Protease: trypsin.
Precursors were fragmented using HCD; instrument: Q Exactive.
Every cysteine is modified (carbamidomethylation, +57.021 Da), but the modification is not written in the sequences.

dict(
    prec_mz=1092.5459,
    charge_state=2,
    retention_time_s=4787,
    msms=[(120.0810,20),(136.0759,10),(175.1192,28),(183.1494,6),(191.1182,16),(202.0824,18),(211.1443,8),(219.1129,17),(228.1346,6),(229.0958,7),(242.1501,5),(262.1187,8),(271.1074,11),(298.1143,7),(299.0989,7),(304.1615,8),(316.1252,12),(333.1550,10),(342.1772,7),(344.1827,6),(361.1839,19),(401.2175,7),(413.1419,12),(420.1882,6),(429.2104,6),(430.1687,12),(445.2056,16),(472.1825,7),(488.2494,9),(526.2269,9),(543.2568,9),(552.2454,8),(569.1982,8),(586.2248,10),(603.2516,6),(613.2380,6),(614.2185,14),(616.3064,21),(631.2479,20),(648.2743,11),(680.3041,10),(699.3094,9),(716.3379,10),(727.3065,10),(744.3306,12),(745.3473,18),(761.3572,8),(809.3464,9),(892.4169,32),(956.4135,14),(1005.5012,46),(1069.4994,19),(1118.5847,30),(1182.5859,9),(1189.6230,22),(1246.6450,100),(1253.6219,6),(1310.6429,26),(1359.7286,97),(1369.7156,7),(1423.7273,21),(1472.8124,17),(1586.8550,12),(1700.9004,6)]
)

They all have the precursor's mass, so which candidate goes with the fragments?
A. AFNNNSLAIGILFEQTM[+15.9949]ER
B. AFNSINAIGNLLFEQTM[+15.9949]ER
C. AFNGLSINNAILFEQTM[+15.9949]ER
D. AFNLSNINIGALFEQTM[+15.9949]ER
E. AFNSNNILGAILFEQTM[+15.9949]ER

AFNSNNILGAILFEQTM[+15.9949]ER, choice E. b and y ions matched to peaks: 13 for A, 11 for B, 11 for C, 10 for D and 16 for E.

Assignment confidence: 99%
Peak labels:
175.1192: y1
304.1615: y2
552.2454: y4
680.3041: y5
809.3464: y6
956.4135: y7
1069.4994: y8
1182.5859: y9
1253.6219: y10
1310.6429: y11
1423.7273: y12
219.1129: b2
333.1550: b3
420.1882: b4
648.2743: b6
761.3572: b7
488.2494: y4-CH4SO
616.3064: y5-CH4SO
745.3473: y6-CH4SO
892.4169: y7-CH4SO
1005.5012: y8-CH4SO
1118.5847: y9-CH4SO
1189.6230: y10-CH4SO
1246.6450: y11-CH4SO
1359.7286: y12-CH4SO
1472.8124: y13-CH4SO
1586.8550: y14-CH4SO
1700.9004: y15-CH4SO
631.2479: b6-NH3
744.3306: b7-NH3
191.1182: a2
242.1501: internal LGA
298.1143: internal NSN-H2O
316.1252: internal NSN
342.1772: internal NNI
429.2104: internal SNNI
430.1687: internal NSNN
120.0810: imm(F)